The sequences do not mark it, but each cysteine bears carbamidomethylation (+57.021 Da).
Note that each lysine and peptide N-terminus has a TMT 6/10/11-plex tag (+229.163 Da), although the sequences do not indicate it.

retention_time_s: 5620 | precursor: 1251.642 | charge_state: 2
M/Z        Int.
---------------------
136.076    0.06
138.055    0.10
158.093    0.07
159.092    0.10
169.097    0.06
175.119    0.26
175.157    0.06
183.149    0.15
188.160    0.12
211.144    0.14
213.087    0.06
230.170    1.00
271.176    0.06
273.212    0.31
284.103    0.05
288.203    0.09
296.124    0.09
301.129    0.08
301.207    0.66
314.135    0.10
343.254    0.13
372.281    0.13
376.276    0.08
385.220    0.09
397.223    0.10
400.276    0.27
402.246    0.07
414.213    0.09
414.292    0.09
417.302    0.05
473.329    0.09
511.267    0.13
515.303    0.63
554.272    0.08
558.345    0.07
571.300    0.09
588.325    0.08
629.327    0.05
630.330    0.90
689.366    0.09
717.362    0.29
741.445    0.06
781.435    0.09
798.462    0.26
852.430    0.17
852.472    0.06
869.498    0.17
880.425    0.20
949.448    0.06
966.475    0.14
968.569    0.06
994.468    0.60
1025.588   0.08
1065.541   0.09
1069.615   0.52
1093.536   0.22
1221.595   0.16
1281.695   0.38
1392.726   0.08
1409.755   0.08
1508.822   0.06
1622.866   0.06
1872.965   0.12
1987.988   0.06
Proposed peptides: {"AVDDSYNVQPDTVAPIWNLR": "near certain"}
Molecular formula: C109[13C]4H173N28[15N]O35
Intensity explained: 89%
Cleavages seen: 17 of 19
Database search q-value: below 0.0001
From protein: Sulfite oxidase, mitochondrial (Suox, Q8R086)
Species: Mus musculus
Residues whose order the peaks leave open: P10-D11, P15-I16
Identified fragments:
136.076 → immonium Y
158.093 → y(1)-NH3
159.092 → immonium W
169.097 → internal-AP
175.119 → y(1)
183.149 → internal-PI-CO
211.144 → internal-PI
213.087 → internal-PD
230.170 → intact tag
271.176 → y(2)-NH3
273.212 → a(1)
288.203 → y(2)
296.124 → internal-PDT-H2O
301.129 → internal-WN
301.207 → b(1)
314.135 → internal-PDT
372.281 → a(2)
385.220 → y(3)-NH3
397.223 → internal-PIW
400.276 → b(2)
402.246 → y(3)
414.213 → internal-IWN
511.267 → internal-PIWN
515.303 → b(3)
571.300 → y(4)-NH3
588.325 → y(4)
630.330 → b(4)
689.366 → a(5)
717.362 → b(5)
781.435 → y(6)-NH3
798.462 → y(6)
852.430 → a(6)
852.472 → y(7)-NH3
869.498 → y(7)
880.425 → b(6)
966.475 → a(7)
968.569 → y(8)
994.468 → b(7)
1065.541 → a(8)
1069.615 → y(9)
1093.536 → b(8)
1221.595 → b(9)
1281.695 → y(11)
1392.726 → y(12)-NH3
1409.755 → y(12)
1508.822 → y(13)
1622.866 → y(14)
1872.965 → y(16)
1987.988 → y(17)

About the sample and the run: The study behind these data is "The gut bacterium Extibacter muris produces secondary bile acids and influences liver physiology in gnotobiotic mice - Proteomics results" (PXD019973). Source species: Mus musculus. Recorded for this sample: material: liver. For digestion, trypsin was used. The instrument was Q Exactive HF.